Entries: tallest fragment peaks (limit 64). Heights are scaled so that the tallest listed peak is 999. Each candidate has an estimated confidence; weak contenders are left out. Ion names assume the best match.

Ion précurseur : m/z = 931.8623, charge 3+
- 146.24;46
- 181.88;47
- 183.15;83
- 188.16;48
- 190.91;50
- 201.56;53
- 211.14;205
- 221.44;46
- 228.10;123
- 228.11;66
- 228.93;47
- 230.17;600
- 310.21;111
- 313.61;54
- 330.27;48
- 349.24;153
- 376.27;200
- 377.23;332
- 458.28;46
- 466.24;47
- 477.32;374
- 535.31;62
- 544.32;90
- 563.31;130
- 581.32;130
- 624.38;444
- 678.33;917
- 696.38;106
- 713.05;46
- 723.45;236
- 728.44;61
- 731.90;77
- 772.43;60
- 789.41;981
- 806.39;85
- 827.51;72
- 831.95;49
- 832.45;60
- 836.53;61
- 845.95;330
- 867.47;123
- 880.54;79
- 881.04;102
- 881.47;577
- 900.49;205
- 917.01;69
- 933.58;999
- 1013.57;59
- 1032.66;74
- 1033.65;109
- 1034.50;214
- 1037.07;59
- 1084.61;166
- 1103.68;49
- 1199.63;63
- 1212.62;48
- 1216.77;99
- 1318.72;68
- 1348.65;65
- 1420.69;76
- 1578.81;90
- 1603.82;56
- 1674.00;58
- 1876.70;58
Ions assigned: y1 at 376.27; y2 at 477.32; y3 at 624.38; y4 at 723.45; y5 at 836.53; y6 at 933.58; y7 at 1032.66; y8 at 1103.68; y9 at 1216.77; y12(2+) at 880.54; b1 at 377.23; b2 at 563.31; b3 at 678.33; b4 at 806.39; b6 at 1034.50; b7(2+) at 696.38; b8(2+) at 731.90; b9(2+) at 789.41; b10(2+) at 845.95; b11(2+) at 881.47; a1 at 349.24; a2 at 535.31; internal PL-CO at 183.15; internal PL at 211.14; internal VPL at 310.21; internal DK[+229.1629]A at 544.32; cleaved tag at 230.17; y12(2+) M+1 at 881.04
Candidates, best first:
#1 [+229.1629]-FWN[+0.9840]QLDK[+229.1629]ADIAVPLVFTK[+229.1629] - near certain
Mods: a TMT 6/10/11-plex tag on the N-terminus, deamidation on N3, a TMT 6/10/11-plex tag on K7 and a TMT 6/10/11-plex tag on K18
Theoretical neutral mass: 2792.6085 Da
Bond coverage: 16 of 17
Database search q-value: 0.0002
Protein match: Microtubule-associated protein 6 (Map6, Q7TSJ2)
Position in protein: 15-32
Observed mass: 2792.565 Da
Order not fixed by the main ion series: L5-D6

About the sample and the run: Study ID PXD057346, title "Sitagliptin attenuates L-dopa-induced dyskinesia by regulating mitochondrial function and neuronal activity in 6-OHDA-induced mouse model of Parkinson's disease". The sample originates from Mus musculus. Conditions of this sample: run type: fraction series; material: striatum; mixed conditions: vehicle + L-dopa and sitagliptin + L-dopa; fraction: fraction 01. Enzymatic digestion was performed using trypsin. Fragmentation was carried out by HCD, with Orbitrap Exploris 240 as the instrument.